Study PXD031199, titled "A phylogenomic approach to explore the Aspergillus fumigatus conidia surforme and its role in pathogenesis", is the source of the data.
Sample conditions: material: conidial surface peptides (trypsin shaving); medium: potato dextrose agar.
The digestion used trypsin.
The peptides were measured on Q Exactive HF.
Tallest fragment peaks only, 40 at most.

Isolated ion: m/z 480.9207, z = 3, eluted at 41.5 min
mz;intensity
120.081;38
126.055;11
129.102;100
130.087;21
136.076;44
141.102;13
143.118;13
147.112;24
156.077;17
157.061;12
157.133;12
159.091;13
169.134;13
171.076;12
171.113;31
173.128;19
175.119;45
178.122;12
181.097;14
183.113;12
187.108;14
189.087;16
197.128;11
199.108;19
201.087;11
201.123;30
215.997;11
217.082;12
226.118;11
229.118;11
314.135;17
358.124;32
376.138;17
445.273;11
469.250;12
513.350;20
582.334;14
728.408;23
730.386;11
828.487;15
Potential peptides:
  VPTDPTFTHLANK (80%)
Observed mass: 1439.740 Da
Labelled peaks:
imm F: 120.081
y1-H2O: 129.102
y1-NH3: 130.087
y1: 147.112
a2: 169.134
b2: 197.128
y4: 445.273
y5: 582.334